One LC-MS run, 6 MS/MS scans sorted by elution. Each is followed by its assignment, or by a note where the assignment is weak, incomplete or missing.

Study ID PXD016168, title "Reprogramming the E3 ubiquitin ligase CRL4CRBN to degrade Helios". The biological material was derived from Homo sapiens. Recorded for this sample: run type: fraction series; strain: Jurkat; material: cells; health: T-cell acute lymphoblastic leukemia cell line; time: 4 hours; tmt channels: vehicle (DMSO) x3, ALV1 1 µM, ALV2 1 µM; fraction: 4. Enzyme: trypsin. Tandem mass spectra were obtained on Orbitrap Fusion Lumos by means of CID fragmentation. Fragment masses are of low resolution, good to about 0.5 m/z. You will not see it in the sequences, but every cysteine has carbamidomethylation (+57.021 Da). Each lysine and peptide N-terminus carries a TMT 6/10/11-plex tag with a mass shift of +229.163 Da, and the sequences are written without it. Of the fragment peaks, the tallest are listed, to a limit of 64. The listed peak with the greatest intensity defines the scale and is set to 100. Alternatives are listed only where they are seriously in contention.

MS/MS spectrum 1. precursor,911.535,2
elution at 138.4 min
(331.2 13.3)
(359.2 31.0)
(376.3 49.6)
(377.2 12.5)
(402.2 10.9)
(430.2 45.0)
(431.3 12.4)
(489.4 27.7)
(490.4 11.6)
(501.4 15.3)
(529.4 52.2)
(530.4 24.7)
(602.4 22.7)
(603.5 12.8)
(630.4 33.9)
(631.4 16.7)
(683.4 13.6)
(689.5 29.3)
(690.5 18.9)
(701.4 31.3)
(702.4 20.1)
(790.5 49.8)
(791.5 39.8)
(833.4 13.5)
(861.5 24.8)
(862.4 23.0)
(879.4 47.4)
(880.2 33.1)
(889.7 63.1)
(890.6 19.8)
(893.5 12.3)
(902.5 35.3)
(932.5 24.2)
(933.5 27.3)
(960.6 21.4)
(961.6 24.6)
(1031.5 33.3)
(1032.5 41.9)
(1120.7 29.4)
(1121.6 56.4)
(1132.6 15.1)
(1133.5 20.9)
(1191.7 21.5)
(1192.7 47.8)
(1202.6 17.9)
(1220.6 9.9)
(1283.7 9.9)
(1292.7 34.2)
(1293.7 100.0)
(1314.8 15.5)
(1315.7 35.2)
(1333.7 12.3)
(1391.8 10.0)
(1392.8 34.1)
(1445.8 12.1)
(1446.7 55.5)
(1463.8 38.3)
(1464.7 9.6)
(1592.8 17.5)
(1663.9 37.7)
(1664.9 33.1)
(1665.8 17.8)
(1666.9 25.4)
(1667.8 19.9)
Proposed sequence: EAVTACAVTSLIK with an M+1 precursor
Probability correct: 0.99
Assignments:
(331.2 13.3) <a1+>
(359.2 31.0) <b1+>
(376.3 49.6) <y1+>
(377.2 12.5) <y1+ isotope>
(402.2 10.9) <a2+>
(430.2 45.0) <b2+>
(431.3 12.4) <b2+ isotope>
(489.4 27.7) <y2+>
(490.4 11.6) <y2+ isotope>
(501.4 15.3) <a3+>
(529.4 52.2) <b3+>
(530.4 24.7) <b3+ isotope>
(602.4 22.7) <y3+>
(603.5 12.8) <unassigned>
(630.4 33.9) <b4+>
(631.4 16.7) <b4+ isotope>
(683.4 13.6) <b5-H2O+>
(689.5 29.3) <y4+>
(690.5 18.9) <unassigned>
(701.4 31.3) <b5+>
(702.4 20.1) <unassigned>
(790.5 49.8) <y5+>
(791.5 39.8) <unassigned>
(833.4 13.5) <unassigned>
(861.5 24.8) <b6+>
(862.4 23.0) <unassigned>
(879.4 47.4) <unassigned>
(880.2 33.1) <unassigned>
(889.7 63.1) <y6+>
(890.6 19.8) <y6+ isotope>
(893.5 12.3) <unassigned>
(902.5 35.3) <unassigned>
(932.5 24.2) <b7+>
(933.5 27.3) <unassigned>
(960.6 21.4) <y7+>
(961.6 24.6) <unassigned>
(1031.5 33.3) <b8+>
(1032.5 41.9) <unassigned>
(1120.7 29.4) <y8+>
(1121.6 56.4) <unassigned>
(1132.6 15.1) <b9+>
(1133.5 20.9) <unassigned>
(1191.7 21.5) <y9+>
(1192.7 47.8) <unassigned>
(1202.6 17.9) <unassigned>
(1220.6 9.9) <unassigned>
(1283.7 9.9) <unassigned>
(1292.7 34.2) <y10+>
(1293.7 100.0) <unassigned>
(1314.8 15.5) <b11-H2O+>
(1315.7 35.2) <unassigned>
(1333.7 12.3) <unassigned>
(1391.8 10.0) <y11+>
(1392.8 34.1) <unassigned>
(1445.8 12.1) <b12+>
(1446.7 55.5) <unassigned>
(1463.8 38.3) <unassigned>
(1464.7 9.6) <unassigned>
(1592.8 17.5) <unassigned>
(1663.9 37.7) <unassigned>
(1664.9 33.1) <unassigned>
(1665.8 17.8) <unassigned>
(1666.9 25.4) <unassigned>
(1667.8 19.9) <unassigned>

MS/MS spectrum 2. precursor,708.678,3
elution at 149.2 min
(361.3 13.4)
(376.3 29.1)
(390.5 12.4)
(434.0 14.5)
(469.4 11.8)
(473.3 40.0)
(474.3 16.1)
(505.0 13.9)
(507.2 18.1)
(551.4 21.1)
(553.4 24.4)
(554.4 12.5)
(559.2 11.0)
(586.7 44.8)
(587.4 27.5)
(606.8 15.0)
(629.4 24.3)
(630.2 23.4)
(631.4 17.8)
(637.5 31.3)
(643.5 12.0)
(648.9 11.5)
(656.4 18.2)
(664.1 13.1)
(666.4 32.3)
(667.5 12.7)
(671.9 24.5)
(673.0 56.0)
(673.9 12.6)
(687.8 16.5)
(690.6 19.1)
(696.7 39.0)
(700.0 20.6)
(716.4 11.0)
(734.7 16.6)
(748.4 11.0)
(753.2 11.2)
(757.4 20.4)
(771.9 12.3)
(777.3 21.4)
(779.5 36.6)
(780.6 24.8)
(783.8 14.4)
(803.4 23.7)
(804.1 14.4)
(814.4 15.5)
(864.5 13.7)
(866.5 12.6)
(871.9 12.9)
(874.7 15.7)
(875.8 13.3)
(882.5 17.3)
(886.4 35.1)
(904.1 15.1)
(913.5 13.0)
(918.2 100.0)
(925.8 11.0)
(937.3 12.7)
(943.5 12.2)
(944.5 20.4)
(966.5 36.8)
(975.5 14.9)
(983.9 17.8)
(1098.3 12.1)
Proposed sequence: LPLLLSCCCGDDESVR with an M+1 precursor
Probability correct: 0.80
Assignments:
(361.3 13.4) <y3+>
(376.3 29.1) <unassigned>
(390.5 12.4) <unassigned>
(434.0 14.5) <unassigned>
(469.4 11.8) <y8++>
(473.3 40.0) <unassigned>
(474.3 16.1) <unassigned>
(505.0 13.9) <unassigned>
(507.2 18.1) <unassigned>
(551.4 21.1) <unassigned>
(553.4 24.4) <b3+>
(554.4 12.5) <unassigned>
(559.2 11.0) <unassigned>
(586.7 44.8) <unassigned>
(587.4 27.5) <unassigned>
(606.8 15.0) <unassigned>
(629.4 24.3) <y10++>
(630.2 23.4) <unassigned>
(631.4 17.8) <unassigned>
(637.5 31.3) <unassigned>
(643.5 12.0) <unassigned>
(648.9 11.5) <unassigned>
(656.4 18.2) <unassigned>
(664.1 13.1) <unassigned>
(666.4 32.3) <b4+>
(667.5 12.7) <b4+ isotope>
(671.9 24.5) <unassigned>
(673.0 56.0) <y11++>
(673.9 12.6) <unassigned>
(687.8 16.5) <unassigned>
(690.6 19.1) <unassigned>
(696.7 39.0) <unassigned>
(700.0 20.6) <unassigned>
(716.4 11.0) <unassigned>
(734.7 16.6) <unassigned>
(748.4 11.0) <unassigned>
(753.2 11.2) <unassigned>
(757.4 20.4) <unassigned>
(771.9 12.3) <unassigned>
(777.3 21.4) <y7+>
(779.5 36.6) <b5+>
(780.6 24.8) <unassigned>
(783.8 14.4) <unassigned>
(803.4 23.7) <unassigned>
(804.1 14.4) <unassigned>
(814.4 15.5) <unassigned>
(864.5 13.7) <unassigned>
(866.5 12.6) <b6+>
(871.9 12.9) <unassigned>
(874.7 15.7) <unassigned>
(875.8 13.3) <unassigned>
(882.5 17.3) <unassigned>
(886.4 35.1) <unassigned>
(904.1 15.1) <unassigned>
(913.5 13.0) <unassigned>
(918.2 100.0) <unassigned>
(925.8 11.0) <unassigned>
(937.3 12.7) <y8+>
(943.5 12.2) <unassigned>
(944.5 20.4) <unassigned>
(966.5 36.8) <unassigned>
(975.5 14.9) <unassigned>
(983.9 17.8) <unassigned>
(1098.3 12.1) <unassigned>

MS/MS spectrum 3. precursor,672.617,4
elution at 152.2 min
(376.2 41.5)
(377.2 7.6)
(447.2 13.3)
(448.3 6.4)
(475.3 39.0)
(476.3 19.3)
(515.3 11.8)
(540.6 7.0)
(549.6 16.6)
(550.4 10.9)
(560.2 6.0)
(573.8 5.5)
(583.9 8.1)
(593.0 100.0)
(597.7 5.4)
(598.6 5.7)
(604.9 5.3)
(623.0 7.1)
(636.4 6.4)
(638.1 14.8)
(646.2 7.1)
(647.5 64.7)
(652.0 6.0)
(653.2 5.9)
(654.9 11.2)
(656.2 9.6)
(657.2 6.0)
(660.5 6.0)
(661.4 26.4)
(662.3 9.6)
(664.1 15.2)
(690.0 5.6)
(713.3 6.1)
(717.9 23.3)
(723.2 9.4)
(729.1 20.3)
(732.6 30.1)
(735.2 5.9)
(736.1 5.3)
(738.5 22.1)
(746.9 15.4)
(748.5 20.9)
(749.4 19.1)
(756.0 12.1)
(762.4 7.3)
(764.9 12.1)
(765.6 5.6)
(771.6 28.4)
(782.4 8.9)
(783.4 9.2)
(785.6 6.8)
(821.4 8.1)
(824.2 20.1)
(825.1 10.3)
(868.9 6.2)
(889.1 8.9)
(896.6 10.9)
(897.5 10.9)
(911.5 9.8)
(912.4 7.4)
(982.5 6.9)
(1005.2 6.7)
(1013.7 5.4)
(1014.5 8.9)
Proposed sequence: DGLPLGIGGHYSLHEYSWVK with an M+1 precursor
Probability correct: 0.99
Assignments:
(376.2 41.5) <y1+>
(377.2 7.6) <y1+ isotope>
(447.2 13.3) <unassigned>
(448.3 6.4) <unassigned>
(475.3 39.0) <y2+>
(476.3 19.3) <unassigned>
(515.3 11.8) <b3+>
(540.6 7.0) <unassigned>
(549.6 16.6) <unassigned>
(550.4 10.9) <unassigned>
(560.2 6.0) <unassigned>
(573.8 5.5) <b10++>
(583.9 8.1) <unassigned>
(593.0 100.0) <b15+++>
(597.7 5.4) <unassigned>
(598.6 5.7) <unassigned>
(604.9 5.3) <unassigned>
(623.0 7.1) <unassigned>
(636.4 6.4) <unassigned>
(638.1 14.8) <unassigned>
(646.2 7.1) <unassigned>
(647.5 64.7) <unassigned>
(652.0 6.0) <unassigned>
(653.2 5.9) <unassigned>
(654.9 11.2) <unassigned>
(656.2 9.6) <unassigned>
(657.2 6.0) <unassigned>
(660.5 6.0) <unassigned>
(661.4 26.4) <y3+>
(662.3 9.6) <y3+ isotope>
(664.1 15.2) <unassigned>
(690.0 5.6) <unassigned>
(713.3 6.1) <unassigned>
(717.9 23.3) <unassigned>
(723.2 9.4) <unassigned>
(729.1 20.3) <unassigned>
(732.6 30.1) <unassigned>
(735.2 5.9) <unassigned>
(736.1 5.3) <unassigned>
(738.5 22.1) <unassigned>
(746.9 15.4) <unassigned>
(748.5 20.9) <y4+>
(749.4 19.1) <unassigned>
(756.0 12.1) <unassigned>
(762.4 7.3) <unassigned>
(764.9 12.1) <unassigned>
(765.6 5.6) <unassigned>
(771.6 28.4) <unassigned>
(782.4 8.9) <b6+>
(783.4 9.2) <unassigned>
(785.6 6.8) <unassigned>
(821.4 8.1) <unassigned>
(824.2 20.1) <b14++>
(825.1 10.3) <unassigned>
(868.9 6.2) <unassigned>
(889.1 8.9) <unassigned>
(896.6 10.9) <y13++>
(897.5 10.9) <unassigned>
(911.5 9.8) <y5+>
(912.4 7.4) <unassigned>
(982.5 6.9) <unassigned>
(1005.2 6.7) <unassigned>
(1013.7 5.4) <unassigned>
(1014.5 8.9) <unassigned>

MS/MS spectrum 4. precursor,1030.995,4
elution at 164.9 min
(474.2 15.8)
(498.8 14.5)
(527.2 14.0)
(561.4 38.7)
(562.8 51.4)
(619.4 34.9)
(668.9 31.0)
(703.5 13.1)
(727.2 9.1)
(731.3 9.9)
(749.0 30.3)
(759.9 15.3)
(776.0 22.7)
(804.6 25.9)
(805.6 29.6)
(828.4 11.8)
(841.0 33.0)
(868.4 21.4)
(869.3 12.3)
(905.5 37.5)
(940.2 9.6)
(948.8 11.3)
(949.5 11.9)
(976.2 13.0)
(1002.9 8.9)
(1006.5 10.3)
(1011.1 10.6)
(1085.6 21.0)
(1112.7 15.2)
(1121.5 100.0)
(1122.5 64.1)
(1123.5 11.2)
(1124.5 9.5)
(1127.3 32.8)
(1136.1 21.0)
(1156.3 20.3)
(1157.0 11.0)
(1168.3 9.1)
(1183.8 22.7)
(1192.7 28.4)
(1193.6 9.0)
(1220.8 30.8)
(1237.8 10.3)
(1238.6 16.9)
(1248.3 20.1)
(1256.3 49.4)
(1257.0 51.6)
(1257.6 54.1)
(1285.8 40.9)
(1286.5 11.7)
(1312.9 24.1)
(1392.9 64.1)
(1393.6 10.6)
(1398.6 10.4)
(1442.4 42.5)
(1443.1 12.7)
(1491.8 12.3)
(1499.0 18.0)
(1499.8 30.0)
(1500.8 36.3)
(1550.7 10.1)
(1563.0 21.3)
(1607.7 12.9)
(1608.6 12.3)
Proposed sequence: EDQEHQGALVCLAESCLTLEGPCTAPPVTHWAASR with an M+1 precursor
Probability correct: 0.99
Assignments:
(474.2 15.8) <b2+>
(498.8 14.5) <b6++>
(527.2 14.0) <b7++>
(561.4 38.7) <y10++>
(562.8 51.4) <b8++>
(619.4 34.9) <b9++>
(668.9 31.0) <b10++>
(703.5 13.1) <unassigned>
(727.2 9.1) <y6+>
(731.3 9.9) <b4+>
(749.0 30.3) <b11++>
(759.9 15.3) <unassigned>
(776.0 22.7) <y14++>
(804.6 25.9) <y15++>
(805.6 29.6) <b12++>
(828.4 11.8) <y7+>
(841.0 33.0) <b13++>
(868.4 21.4) <b5+>
(869.3 12.3) <b5+ isotope>
(905.5 37.5) <b14++>
(940.2 9.6) <unassigned>
(948.8 11.3) <unassigned>
(949.5 11.9) <unassigned>
(976.2 13.0) <y18++>
(1002.9 8.9) <unassigned>
(1006.5 10.3) <y9-H2O+>
(1011.1 10.6) <unassigned>
(1085.6 21.0) <b17++>
(1112.7 15.2) <y20++>
(1121.5 100.0) <y10+>
(1122.5 64.1) <y10+ isotope>
(1123.5 11.2) <unassigned>
(1124.5 9.5) <unassigned>
(1127.3 32.8) <b18-H2O++>
(1136.1 21.0) <b18++>
(1156.3 20.3) <y21++>
(1157.0 11.0) <unassigned>
(1168.3 9.1) <unassigned>
(1183.8 22.7) <unassigned>
(1192.7 28.4) <y11+>
(1193.6 9.0) <y11+ isotope>
(1220.8 30.8) <y22++>
(1237.8 10.3) <unassigned>
(1238.6 16.9) <unassigned>
(1248.3 20.1) <unassigned>
(1256.3 49.4) <y23++>
(1257.0 51.6) <b20++>
(1257.6 54.1) <unassigned>
(1285.8 40.9) <b21++>
(1286.5 11.7) <unassigned>
(1312.9 24.1) <y24++>
(1392.9 64.1) <y25++>
(1393.6 10.6) <unassigned>
(1398.6 10.4) <unassigned>
(1442.4 42.5) <y26++>
(1443.1 12.7) <unassigned>
(1491.8 12.3) <unassigned>
(1499.0 18.0) <y27++>
(1499.8 30.0) <unassigned>
(1500.8 36.3) <unassigned>
(1550.7 10.1) <y14+>
(1563.0 21.3) <y29++>
(1607.7 12.9) <y15+>
(1608.6 12.3) <y15+ isotope>

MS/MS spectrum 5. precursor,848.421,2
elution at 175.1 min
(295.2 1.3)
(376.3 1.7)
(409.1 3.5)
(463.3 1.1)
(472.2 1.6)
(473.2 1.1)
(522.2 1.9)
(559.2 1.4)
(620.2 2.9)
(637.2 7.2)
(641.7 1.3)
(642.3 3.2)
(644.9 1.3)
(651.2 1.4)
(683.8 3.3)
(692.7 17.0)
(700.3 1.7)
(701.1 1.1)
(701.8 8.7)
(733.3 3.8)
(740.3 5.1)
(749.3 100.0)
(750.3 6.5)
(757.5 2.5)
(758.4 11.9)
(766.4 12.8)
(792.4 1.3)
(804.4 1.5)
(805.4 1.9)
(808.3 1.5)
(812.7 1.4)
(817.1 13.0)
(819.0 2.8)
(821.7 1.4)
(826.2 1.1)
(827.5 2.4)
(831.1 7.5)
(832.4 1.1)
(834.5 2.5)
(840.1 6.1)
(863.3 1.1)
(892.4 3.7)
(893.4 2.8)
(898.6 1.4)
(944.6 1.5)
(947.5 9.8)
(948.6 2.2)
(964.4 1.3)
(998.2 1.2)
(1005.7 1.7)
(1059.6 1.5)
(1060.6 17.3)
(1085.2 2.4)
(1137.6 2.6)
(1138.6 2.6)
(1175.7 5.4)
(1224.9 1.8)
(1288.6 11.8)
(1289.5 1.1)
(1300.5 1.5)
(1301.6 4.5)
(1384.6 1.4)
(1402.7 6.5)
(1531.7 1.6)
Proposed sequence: IEFDSASGTYTLY
Probability correct: 0.75
Assignments:
(295.2 1.3) <unassigned>
(376.3 1.7) <unassigned>
(409.1 3.5) <unassigned>
(463.3 1.1) <unassigned>
(472.2 1.6) <unassigned>
(473.2 1.1) <unassigned>
(522.2 1.9) <unassigned>
(559.2 1.4) <unassigned>
(620.2 2.9) <unassigned>
(637.2 7.2) <unassigned>
(641.7 1.3) <unassigned>
(642.3 3.2) <y5-H2O+>
(644.9 1.3) <unassigned>
(651.2 1.4) <unassigned>
(683.8 3.3) <unassigned>
(692.7 17.0) <unassigned>
(700.3 1.7) <unassigned>
(701.1 1.1) <unassigned>
(701.8 8.7) <unassigned>
(733.3 3.8) <unassigned>
(740.3 5.1) <unassigned>
(749.3 100.0) <unassigned>
(750.3 6.5) <unassigned>
(757.5 2.5) <unassigned>
(758.4 11.9) <unassigned>
(766.4 12.8) <unassigned>
(792.4 1.3) <unassigned>
(804.4 1.5) <unassigned>
(805.4 1.9) <unassigned>
(808.3 1.5) <unassigned>
(812.7 1.4) <unassigned>
(817.1 13.0) <unassigned>
(819.0 2.8) <unassigned>
(821.7 1.4) <unassigned>
(826.2 1.1) <unassigned>
(827.5 2.4) <unassigned>
(831.1 7.5) <unassigned>
(832.4 1.1) <unassigned>
(834.5 2.5) <unassigned>
(840.1 6.1) <unassigned>
(863.3 1.1) <unassigned>
(892.4 3.7) <b6+>
(893.4 2.8) <unassigned>
(898.6 1.4) <unassigned>
(944.6 1.5) <unassigned>
(947.5 9.8) <unassigned>
(948.6 2.2) <unassigned>
(964.4 1.3) <unassigned>
(998.2 1.2) <unassigned>
(1005.7 1.7) <unassigned>
(1059.6 1.5) <unassigned>
(1060.6 17.3) <unassigned>
(1085.2 2.4) <unassigned>
(1137.6 2.6) <b9+>
(1138.6 2.6) <unassigned>
(1175.7 5.4) <unassigned>
(1224.9 1.8) <unassigned>
(1288.6 11.8) <unassigned>
(1289.5 1.1) <unassigned>
(1300.5 1.5) <unassigned>
(1301.6 4.5) <unassigned>
(1384.6 1.4) <unassigned>
(1402.7 6.5) <unassigned>
(1531.7 1.6) <unassigned>

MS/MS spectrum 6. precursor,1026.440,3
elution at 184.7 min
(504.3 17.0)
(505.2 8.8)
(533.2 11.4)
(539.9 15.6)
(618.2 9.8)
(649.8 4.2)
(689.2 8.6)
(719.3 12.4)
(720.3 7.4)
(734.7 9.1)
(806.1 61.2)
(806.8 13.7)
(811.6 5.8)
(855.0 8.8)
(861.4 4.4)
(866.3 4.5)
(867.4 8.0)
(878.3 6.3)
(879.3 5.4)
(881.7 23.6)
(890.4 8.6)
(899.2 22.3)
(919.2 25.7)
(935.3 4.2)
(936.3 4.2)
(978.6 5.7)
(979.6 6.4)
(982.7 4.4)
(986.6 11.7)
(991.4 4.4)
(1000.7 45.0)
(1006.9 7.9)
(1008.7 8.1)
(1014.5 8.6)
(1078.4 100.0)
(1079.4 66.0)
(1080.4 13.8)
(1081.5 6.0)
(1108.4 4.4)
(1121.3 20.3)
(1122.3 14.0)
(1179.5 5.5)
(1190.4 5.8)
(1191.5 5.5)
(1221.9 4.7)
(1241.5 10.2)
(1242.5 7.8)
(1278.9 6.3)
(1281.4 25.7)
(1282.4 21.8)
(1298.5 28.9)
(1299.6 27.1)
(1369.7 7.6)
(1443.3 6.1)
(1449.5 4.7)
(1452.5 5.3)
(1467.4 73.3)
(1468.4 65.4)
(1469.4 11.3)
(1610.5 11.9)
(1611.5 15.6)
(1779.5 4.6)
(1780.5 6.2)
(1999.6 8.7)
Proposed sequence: D(-18.01)GSDYEGWCWPGSAGYPDFTNPTMR
Probability correct: 0.30
Next best: DGSD(-18.01)YEGWCWPGSAGYPDFTNPTMR (0.30); DGS(-18.01)DYEGWCWPGSAGYPDFTNPTMR (0.15); DGSDYE(-18.01)GWCWPGSAGYPDFTNPTMR (0.05)
Assignments (best match):
(504.3 17.0) <y4+>
(505.2 8.8) <unassigned>
(533.2 11.4) <unassigned>
(539.9 15.6) <y9++>
(618.2 9.8) <y5+>
(649.8 4.2) <y11++>
(689.2 8.6) <unassigned>
(719.3 12.4) <y6+>
(720.3 7.4) <y6+ isotope>
(734.7 9.1) <unassigned>
(806.1 61.2) <y15++>
(806.8 13.7) <unassigned>
(811.6 5.8) <b12++>
(855.0 8.8) <b13++>
(861.4 4.4) <unassigned>
(866.3 4.5) <y7+>
(867.4 8.0) <unassigned>
(878.3 6.3) <b6+>
(879.3 5.4) <unassigned>
(881.7 23.6) <unassigned>
(890.4 8.6) <unassigned>
(899.2 22.3) <y16++>
(919.2 25.7) <b15++>
(935.3 4.2) <b7+>
(936.3 4.2) <unassigned>
(978.6 5.7) <unassigned>
(979.6 6.4) <unassigned>
(982.7 4.4) <unassigned>
(986.6 11.7) <unassigned>
(991.4 4.4) <b16-H2O++>
(1000.7 45.0) <b16++>
(1006.9 7.9) <unassigned>
(1008.7 8.1) <unassigned>
(1014.5 8.6) <unassigned>
(1078.4 100.0) <y9+>
(1079.4 66.0) <y9+ isotope>
(1080.4 13.8) <unassigned>
(1081.5 6.0) <unassigned>
(1108.4 4.4) <unassigned>
(1121.3 20.3) <b8+>
(1122.3 14.0) <b8+ isotope>
(1179.5 5.5) <unassigned>
(1190.4 5.8) <unassigned>
(1191.5 5.5) <unassigned>
(1221.9 4.7) <unassigned>
(1241.5 10.2) <y10+>
(1242.5 7.8) <y10+ isotope>
(1278.9 6.3) <unassigned>
(1281.4 25.7) <b9+>
(1282.4 21.8) <b9+ isotope>
(1298.5 28.9) <y11+>
(1299.6 27.1) <y11+ isotope>
(1369.7 7.6) <y12+>
(1443.3 6.1) <b24-H2O++>
(1449.5 4.7) <b10-H2O+>
(1452.5 5.3) <unassigned>
(1467.4 73.3) <b10+>
(1468.4 65.4) <b10+ isotope>
(1469.4 11.3) <unassigned>
(1610.5 11.9) <y15+>
(1611.5 15.6) <unassigned>
(1779.5 4.6) <b14+>
(1780.5 6.2) <b14+ isotope>
(1999.6 8.7) <b16+>